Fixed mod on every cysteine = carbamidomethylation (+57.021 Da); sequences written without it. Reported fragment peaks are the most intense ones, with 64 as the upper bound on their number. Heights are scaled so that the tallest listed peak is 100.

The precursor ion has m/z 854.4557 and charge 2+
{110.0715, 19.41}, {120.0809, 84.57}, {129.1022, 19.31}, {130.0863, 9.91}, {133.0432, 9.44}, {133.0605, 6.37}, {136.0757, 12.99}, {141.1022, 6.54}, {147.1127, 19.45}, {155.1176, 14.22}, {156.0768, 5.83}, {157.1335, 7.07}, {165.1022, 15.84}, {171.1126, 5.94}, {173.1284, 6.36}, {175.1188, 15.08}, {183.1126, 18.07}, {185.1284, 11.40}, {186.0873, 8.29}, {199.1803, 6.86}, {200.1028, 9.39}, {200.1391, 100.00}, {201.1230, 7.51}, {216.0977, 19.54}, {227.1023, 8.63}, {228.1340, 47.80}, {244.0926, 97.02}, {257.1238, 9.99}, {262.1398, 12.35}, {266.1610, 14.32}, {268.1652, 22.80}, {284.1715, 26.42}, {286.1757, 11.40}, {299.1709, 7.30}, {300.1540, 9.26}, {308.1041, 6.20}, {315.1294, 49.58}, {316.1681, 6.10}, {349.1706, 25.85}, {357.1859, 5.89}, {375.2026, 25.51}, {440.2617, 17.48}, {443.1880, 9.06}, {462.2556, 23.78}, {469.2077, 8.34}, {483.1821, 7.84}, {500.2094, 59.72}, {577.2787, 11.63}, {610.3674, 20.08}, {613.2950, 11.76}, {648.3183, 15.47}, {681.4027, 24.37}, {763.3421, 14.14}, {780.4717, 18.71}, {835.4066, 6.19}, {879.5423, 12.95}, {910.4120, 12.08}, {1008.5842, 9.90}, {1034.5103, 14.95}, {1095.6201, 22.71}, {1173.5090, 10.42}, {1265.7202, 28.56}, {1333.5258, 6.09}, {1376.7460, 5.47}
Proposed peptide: [+27.9949]-SGAAQGLSEVVAGLGVHK (probable)
Molecular formula: C73H122N22O25; Theoretical neutral mass: 1706.8951 Da; Precursor error: +1.0 ppm; Matched intensity: 54%; Bonds covered: 13 of 17; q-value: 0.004; Precursor neutral mass: 1706.897 Da; Residues whose order the peaks leave open: S1-A3, G13-L14, G15-V16
Peak assignments: 110.0715 (immonium H) | 129.1022 (y1-H2O) | 130.0863 (y1-NH3) | 147.1127 (y1) | 171.1126 (internal GL) | 173.1284 (internal LS-CO) | 183.1126 (internal LS-H2O) | 186.0873 (internal QG) | 200.1028 (internal AQ) | 201.1230 (internal LS) | 216.0977 (a3) | 228.1340 (internal VAG) | 244.0926 (b3) | 257.1238 (internal AQG) | 266.1610 (y2-H2O) | 284.1715 (y2) | 299.1709 (internal QGL) | 315.1294 (b4) | 440.2617 (y4) | 443.1880 (b5) | 483.1821 (b6-NH3) | 500.2094 (b6) | 610.3674 (y6) | 613.2950 (b7) | 681.4027 (y7) | 780.4717 (y8) | 879.5423 (y9) | 1008.5842 (y10) | 1095.6201 (y11) | 1265.7202 (y13) | 1376.7460 (y14-NH3)

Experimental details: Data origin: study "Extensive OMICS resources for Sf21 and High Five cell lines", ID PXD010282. Organisms in this study: Spodoptera frugiperda and Trichoplusia ni. Experimental condition: strain: Sf21; material: cells; extract: tryptic peptides, high pH reversed-phase prefractionated; method: MaxQuant Andromeda peak list, HCD FTMS. Enzymatic digestion was performed using trypsin. Charge deconvolution was applied to those fragments whose charge was readable.